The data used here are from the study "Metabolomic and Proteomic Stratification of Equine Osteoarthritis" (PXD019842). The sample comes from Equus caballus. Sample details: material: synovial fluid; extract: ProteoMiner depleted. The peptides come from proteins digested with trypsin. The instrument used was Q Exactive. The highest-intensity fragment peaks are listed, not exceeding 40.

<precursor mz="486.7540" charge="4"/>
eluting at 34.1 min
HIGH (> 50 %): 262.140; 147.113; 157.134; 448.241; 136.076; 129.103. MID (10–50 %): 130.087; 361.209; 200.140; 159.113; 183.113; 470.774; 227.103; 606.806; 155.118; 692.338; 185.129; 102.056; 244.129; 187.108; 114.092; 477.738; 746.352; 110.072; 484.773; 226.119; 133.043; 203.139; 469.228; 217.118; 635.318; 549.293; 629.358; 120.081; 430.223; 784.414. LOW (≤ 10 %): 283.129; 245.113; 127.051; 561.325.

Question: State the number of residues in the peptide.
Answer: A total of 17 residues.

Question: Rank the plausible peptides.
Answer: ALC(+57.02)RKPEIEN(+0.98)GNLSVDK
Certainty: 98%

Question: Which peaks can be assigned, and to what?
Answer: [(147.113, "y1"), (262.140, "y2"), (361.209, "y3"), (448.241, "y4"), (561.325, "y5"), (185.129, "b2"), (629.358, "b5"), (484.773, "b8++"), (549.293, "b9++"), (606.806, "b10++"), (635.318, "b11++"), (692.338, "b12++"), (129.103, "y1-H2O"), (130.087, "y1-NH3"), (244.129, "y2-H2O"), (245.113, "y2-NH3"), (157.134, "a2"), (159.113, "int SV-CO"), (187.108, "int SV"), (227.103, "int PE"), (430.223, "int LC(+57.02)R"), (469.228, "int PEIE"), (102.056, "imm(E)"), (133.043, "imm(C(cam))")]

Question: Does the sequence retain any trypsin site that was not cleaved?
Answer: 1, namely after R4.

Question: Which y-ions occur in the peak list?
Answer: y1, y2, y3, y4 and y5.

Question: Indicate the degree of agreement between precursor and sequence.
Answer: That is an error of +4.5 ppm, since the calculated m/z is 486.7518.